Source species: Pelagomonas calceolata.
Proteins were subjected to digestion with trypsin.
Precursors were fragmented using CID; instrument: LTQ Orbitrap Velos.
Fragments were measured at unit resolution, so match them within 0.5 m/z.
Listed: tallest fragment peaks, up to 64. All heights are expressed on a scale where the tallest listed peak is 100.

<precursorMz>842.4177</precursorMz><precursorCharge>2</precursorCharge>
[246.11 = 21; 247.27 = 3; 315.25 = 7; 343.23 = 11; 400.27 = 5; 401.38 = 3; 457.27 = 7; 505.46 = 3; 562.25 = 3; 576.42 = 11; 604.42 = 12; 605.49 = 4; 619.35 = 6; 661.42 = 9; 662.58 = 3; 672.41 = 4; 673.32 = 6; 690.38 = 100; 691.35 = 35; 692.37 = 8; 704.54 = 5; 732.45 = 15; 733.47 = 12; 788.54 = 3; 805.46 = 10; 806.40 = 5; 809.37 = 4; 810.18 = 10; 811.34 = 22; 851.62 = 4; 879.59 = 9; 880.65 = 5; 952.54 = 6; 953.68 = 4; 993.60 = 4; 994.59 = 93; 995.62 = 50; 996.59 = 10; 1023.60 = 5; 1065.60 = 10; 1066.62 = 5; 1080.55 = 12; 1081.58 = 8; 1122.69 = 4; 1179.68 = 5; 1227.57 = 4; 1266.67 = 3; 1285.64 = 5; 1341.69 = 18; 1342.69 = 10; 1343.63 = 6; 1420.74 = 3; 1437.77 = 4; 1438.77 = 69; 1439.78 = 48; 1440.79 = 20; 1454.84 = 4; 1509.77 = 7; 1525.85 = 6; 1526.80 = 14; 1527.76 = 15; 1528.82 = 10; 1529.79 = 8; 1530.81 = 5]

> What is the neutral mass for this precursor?
Applying (m/z − 1.00728) × 2 yields 1682.821 Da.

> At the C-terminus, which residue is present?
Arginine (R)

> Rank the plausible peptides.
1. (+229.16)-LGGFGAFDAGGSGDAR [99%]

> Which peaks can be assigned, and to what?
y2: 246.11
a1: 315.25
b1 or y3-H2O: 343.23
b3: 457.27
y5: 505.46
y6: 562.25
a4: 576.42
b4: 604.42
b4 13C: 605.49
y7: 619.35
b5: 661.42
b5 13C: 662.58
y8-H2O: 672.41
y8-NH3: 673.32
y8: 690.38
y8 13C: 691.35
a6: 704.54
b6: 732.45
y9: 805.46
y9 13C: 806.40
a7: 851.62
b7: 879.59
b7 13C: 880.65
y10: 952.54
y10 13C: 953.68
b8: 994.59
b8 13C: 995.62
y11: 1023.60
b9: 1065.60
b9 13C: 1066.62
y12: 1080.55
y12 13C: 1081.58
b10: 1122.69
b11: 1179.68
y13: 1227.57
y15: 1341.69
y15 13C: 1342.69
b14-H2O: 1420.74
b14: 1438.77
b14 13C: 1439.78
b15: 1509.77